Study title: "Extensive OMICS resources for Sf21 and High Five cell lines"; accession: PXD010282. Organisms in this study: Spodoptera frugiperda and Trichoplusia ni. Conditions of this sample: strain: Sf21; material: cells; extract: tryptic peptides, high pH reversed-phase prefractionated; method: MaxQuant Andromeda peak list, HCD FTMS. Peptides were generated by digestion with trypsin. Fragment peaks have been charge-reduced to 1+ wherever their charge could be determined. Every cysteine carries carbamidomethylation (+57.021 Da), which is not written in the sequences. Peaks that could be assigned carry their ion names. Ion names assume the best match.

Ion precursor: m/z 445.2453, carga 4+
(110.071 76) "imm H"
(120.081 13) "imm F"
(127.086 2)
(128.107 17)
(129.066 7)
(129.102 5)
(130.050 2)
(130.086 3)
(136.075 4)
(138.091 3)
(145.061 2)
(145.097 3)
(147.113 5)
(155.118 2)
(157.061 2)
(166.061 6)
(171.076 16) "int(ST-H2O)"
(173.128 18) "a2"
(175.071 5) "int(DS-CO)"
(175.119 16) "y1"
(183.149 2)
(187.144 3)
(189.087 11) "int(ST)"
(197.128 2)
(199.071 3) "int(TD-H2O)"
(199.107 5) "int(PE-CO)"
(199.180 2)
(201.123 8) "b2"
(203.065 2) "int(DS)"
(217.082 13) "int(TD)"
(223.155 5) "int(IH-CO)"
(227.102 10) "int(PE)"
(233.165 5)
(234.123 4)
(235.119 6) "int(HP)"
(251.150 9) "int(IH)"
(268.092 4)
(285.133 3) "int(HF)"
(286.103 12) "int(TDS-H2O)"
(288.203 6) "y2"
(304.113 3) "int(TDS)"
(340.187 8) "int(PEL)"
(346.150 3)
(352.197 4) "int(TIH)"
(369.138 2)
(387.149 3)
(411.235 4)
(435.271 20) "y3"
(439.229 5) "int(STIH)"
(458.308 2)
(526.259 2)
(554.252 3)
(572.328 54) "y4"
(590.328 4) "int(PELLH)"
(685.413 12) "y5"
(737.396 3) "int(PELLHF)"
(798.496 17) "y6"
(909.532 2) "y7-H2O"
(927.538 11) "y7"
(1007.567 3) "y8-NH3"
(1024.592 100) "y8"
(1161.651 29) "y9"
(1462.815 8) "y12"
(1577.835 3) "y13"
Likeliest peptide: VTDSTIHPELLHFIR [near certain, 99%]
Modifications: none; Molecular formula: C81H128N22O23; Cleavages seen: 11 of 14; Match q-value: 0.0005